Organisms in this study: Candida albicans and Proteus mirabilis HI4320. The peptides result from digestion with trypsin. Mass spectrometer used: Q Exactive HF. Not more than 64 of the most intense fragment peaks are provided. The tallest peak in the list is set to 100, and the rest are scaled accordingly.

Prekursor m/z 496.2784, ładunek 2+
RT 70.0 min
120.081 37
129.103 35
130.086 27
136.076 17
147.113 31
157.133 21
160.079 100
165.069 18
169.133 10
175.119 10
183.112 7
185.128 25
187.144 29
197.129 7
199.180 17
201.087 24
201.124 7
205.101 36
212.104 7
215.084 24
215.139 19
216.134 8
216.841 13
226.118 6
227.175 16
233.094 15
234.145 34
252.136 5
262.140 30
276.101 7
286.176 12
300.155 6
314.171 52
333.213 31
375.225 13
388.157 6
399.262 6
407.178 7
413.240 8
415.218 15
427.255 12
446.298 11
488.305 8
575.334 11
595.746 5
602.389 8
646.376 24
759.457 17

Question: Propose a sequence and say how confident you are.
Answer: MTLAEIVSK [99%]

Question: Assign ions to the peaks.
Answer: 147.113 -> y1, 234.145 -> y2, 333.213 -> y3, 446.298 -> y4, 575.334 -> y5, 646.376 -> y6, 759.457 -> y7, 233.094 -> b2, 129.103 -> y1-H2O, 130.086 -> y1-NH3, 216.134 -> y2-H2O, 215.139 -> y4-NH3^2, 215.084 -> b2-H2O, 205.101 -> a2, 286.176 -> int TLA, 314.171 -> int LAE, 413.240 -> int AEIV, 415.218 -> int TLAE, 427.255 -> int LAEI

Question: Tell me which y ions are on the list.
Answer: y1, y2, y3, y4, y5, y6 and y7.